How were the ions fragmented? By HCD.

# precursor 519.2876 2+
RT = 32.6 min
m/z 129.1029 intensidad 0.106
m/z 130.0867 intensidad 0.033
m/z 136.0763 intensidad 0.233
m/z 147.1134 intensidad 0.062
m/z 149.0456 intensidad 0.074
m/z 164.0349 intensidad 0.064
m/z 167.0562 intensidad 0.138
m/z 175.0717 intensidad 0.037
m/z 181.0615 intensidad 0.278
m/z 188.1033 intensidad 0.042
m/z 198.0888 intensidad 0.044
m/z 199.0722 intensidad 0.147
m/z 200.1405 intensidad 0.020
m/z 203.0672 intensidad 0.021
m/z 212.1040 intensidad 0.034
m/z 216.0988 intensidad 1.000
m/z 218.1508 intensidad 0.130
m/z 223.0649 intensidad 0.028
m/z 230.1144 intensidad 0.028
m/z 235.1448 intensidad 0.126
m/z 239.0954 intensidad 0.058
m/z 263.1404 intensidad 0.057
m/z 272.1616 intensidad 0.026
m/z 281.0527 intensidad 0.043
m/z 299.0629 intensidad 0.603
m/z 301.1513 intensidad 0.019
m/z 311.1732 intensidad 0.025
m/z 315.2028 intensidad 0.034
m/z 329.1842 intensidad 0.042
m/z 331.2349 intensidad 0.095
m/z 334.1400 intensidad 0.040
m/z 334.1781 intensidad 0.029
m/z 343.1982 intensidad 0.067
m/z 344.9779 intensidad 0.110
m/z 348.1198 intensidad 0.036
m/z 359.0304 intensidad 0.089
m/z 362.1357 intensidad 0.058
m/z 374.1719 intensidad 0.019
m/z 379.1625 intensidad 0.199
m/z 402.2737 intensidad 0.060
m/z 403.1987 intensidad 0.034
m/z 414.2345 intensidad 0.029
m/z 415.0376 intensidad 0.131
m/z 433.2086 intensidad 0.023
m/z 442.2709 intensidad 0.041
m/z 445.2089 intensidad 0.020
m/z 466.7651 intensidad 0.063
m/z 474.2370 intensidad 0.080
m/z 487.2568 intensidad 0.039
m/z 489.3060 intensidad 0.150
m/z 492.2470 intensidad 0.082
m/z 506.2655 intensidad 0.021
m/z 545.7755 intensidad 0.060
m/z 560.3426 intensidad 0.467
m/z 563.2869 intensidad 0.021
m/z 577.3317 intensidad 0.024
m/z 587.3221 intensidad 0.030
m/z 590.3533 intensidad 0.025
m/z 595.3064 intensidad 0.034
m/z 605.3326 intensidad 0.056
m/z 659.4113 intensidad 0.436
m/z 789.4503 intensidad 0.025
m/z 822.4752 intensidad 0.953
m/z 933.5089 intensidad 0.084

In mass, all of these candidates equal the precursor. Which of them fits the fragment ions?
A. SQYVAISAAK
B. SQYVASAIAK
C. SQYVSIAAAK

SQYVASAIAK, labeled B. b and y ions that find a matching peak: 8 for A, 10 for B and 7 for C.

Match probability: 0.99
Fragment ions:
- 129.1029: y1-H2O
- 130.0867: y1-NH3
- 136.0763: imm(Y)
- 147.1134: y1
- 188.1033: a2
- 198.0888: b2-H2O
- 199.0722: b2-NH3
- 200.1405: y2-H2O
- 212.1040: internal ASA-H2O
- 216.0988: b2
- 218.1508: y2
- 230.1144: internal ASA
- 235.1448: internal YV-CO
- 263.1404: internal YV
- 272.1616: y6-NH3++
- 329.1842: internal VASA
- 331.2349: y3
- 334.1781: internal YVA
- 343.1982: internal ASAI
- 362.1357: b3-NH3
- 379.1625: b3
- 402.2737: y4
- 466.7651: y9-H2O++
- 489.3060: y5
- 560.3426: y6
- 659.4113: y7
- 822.4752: y8
- 933.5089: y9-NH3